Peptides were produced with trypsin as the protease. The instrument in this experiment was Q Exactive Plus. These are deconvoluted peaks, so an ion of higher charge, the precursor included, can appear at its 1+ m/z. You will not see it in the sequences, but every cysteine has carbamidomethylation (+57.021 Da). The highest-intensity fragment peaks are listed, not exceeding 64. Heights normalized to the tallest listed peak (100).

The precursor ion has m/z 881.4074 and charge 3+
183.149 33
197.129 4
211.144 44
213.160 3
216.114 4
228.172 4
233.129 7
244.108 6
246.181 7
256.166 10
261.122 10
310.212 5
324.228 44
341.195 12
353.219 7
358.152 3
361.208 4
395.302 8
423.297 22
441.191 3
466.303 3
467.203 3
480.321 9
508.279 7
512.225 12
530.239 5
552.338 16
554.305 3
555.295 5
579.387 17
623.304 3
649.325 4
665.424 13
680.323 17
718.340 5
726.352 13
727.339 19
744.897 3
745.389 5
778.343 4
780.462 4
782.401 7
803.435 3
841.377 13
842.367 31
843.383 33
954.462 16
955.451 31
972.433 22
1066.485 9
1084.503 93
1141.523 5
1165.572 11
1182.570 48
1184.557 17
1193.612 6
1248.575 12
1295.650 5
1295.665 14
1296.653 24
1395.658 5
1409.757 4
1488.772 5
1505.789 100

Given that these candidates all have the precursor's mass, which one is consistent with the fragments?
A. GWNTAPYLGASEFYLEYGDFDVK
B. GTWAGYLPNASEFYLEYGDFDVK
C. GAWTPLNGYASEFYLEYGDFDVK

The answer is A.

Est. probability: 0.99
Peaks accounted for:
216.114  a2
228.172  y2-H2O
244.108  b2
246.181  y2
358.152  b3
361.208  y3
441.191  b4-H2O
508.279  y4
512.225  b5-H2O
530.239  b5
623.304  y5
680.323  y6
843.383  y7
972.433  y8
1248.575  y10
1395.658  y11